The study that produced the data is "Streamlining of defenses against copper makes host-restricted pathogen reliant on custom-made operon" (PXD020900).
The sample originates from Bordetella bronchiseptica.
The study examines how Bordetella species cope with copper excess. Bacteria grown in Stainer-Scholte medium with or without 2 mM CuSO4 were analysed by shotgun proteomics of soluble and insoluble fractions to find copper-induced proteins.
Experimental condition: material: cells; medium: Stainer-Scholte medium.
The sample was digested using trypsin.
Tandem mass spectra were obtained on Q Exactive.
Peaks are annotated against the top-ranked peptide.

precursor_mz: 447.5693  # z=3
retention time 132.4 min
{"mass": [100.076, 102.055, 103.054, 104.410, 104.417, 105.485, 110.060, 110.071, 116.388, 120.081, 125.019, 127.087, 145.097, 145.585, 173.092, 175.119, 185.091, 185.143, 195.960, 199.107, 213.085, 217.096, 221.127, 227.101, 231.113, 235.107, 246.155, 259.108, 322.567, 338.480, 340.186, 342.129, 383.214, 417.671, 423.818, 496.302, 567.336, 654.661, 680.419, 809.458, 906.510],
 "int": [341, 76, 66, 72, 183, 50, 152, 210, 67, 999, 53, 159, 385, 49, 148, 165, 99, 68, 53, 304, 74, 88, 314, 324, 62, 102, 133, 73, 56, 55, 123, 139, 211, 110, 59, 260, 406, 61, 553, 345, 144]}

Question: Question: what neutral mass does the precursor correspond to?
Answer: 1339.686 Da, calculated as (m/z − 1.00728) × 3.

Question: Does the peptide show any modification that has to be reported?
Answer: No reportable modification.

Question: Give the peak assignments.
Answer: {"imm(E)": 102.06, "imm(H)": 110.07, "imm(F)": 120.08, "a2+": 145.10, "b2+": 173.09, "y1+": 175.12, "int. DP-CO": 185.09, "int. PE-CO": 199.11, "int. DP": 213.09, "int. PE": 227.10, "y2+": 246.16, "int. PEL": 340.19, "int. DPE": 342.13, "y3+": 383.21, "y4+": 496.30, "y5+": 567.34, "y6+": 680.42, "y7+": 809.46, "y8+": 906.51}

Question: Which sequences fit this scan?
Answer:
1. ATFDPELALHAR (99%)

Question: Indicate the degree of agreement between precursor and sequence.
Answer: Using the theoretical m/z of 447.5701, one obtains an error of -1.8 ppm.

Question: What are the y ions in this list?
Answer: y1, y2, y3, y4, y5, y6, y7 and y8.